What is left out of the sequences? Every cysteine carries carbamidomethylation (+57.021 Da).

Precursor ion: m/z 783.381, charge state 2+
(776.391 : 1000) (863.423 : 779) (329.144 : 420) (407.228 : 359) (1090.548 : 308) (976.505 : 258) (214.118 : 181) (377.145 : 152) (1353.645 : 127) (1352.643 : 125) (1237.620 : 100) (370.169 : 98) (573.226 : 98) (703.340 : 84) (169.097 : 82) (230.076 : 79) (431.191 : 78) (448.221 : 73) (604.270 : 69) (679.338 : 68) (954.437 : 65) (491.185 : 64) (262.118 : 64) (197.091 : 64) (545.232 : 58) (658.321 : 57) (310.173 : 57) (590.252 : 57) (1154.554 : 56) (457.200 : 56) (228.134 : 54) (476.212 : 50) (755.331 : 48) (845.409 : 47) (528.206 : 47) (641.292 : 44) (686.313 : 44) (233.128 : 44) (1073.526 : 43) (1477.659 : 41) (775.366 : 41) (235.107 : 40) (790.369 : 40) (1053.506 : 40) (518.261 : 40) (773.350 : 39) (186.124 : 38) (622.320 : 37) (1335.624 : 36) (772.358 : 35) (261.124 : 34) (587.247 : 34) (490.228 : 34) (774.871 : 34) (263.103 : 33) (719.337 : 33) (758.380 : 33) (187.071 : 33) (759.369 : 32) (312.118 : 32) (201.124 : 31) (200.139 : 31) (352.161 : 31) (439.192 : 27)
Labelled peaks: 310.173 y2 | 407.228 y3 | 622.320 y5 | 679.338 y6 | 776.391 y7 | 863.423 y8 | 976.505 y9 | 1090.548 y10 | 1237.620 y11 | 1352.643 y12 | 214.118 b2 | 329.144 b3 | 476.212 b4 | 590.252 b5 | 703.340 b6 | 790.369 b7 | 518.261 y4-NH3 | 758.380 y7-H2O | 759.369 y7-NH3 | 845.409 y8-H2O | 1073.526 y10-NH3 | 1335.624 y12-NH3 | 197.091 b2-NH3 | 312.118 b3-NH3 | 573.226 b5-NH3 | 686.313 b6-NH3 | 772.358 b7-H2O | 773.350 b7-NH3 | 186.124 a2 | 774.871 parent-NH3²⁺ | 200.139 int(NL-CO) | 201.124 int(LS) | 228.134 int(NL) | 230.076 int(ND) | 233.128 int(PY-CO) | 235.107 int(DF-CO) | 261.124 int(PY) | 262.118 int(FN) | 263.103 int(DF) | 370.169 int(PGSQ) | 377.145 int(NDF) | 490.228 int(DFNL) | 491.185 int(NDFN) | 775.366 parent-NH3²⁺ 13C | 1353.645 y12 13C
Top candidate: VNDFNLSPGSQPYK 0.99
PTMs: none; Theoretical neutral mass: 1564.7522 Da; Bonds covered: 10 of 13; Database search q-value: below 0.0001; Observed mass: 1564.747 Da

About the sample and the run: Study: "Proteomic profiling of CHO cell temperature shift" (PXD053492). Organism: Cricetulus griseus. Experimental condition: strain: CHO-K1 (monoclonal antibody producing); material: cells; medium: SFM-II; treatment: temperature shift to 31 °C. Protease: trypsin. These are HCD spectra acquired on Orbitrap Eclipse.